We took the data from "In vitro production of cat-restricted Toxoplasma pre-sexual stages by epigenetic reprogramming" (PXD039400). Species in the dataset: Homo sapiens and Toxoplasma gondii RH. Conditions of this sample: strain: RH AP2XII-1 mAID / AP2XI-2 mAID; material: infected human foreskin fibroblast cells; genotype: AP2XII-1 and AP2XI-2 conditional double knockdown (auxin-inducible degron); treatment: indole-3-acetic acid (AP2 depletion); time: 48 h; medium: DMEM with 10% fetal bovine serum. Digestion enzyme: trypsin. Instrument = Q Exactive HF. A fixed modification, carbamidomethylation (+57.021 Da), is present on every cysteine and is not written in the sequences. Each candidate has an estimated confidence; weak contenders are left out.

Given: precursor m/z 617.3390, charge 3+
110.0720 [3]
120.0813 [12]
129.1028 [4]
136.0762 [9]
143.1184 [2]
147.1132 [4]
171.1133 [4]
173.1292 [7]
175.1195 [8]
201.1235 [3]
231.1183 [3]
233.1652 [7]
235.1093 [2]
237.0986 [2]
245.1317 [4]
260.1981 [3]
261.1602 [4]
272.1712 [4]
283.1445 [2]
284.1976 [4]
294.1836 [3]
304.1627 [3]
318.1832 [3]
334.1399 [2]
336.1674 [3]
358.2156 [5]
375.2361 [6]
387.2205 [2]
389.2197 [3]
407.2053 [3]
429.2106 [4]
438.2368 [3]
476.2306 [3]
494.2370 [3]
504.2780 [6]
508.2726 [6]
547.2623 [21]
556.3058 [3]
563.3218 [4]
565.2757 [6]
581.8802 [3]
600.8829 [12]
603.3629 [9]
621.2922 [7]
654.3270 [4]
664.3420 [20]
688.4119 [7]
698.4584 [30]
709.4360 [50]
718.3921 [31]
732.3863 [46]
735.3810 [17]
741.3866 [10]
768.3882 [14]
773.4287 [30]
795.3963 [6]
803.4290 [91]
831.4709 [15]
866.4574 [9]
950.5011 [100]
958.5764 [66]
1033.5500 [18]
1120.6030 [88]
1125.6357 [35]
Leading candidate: (fo)-HAVASAVAATGLPALVM(ox)AR
P(correct): 0.40
Precursor neutral mass: 1848.995 Da
Fragment ions: H immonium (110.0720), y1 (175.1195), b2 (237.0986), b6 2+ (283.1445), b3 (336.1674), y7 2+ (387.2205), b4 (407.2053), b5-H2O (476.2306), b5 (494.2370), b6-H2O (547.2623), b6 (565.2757), b7 (664.3420), y7-CH4SO (709.4360), b8 (735.3810), y7 (773.4287)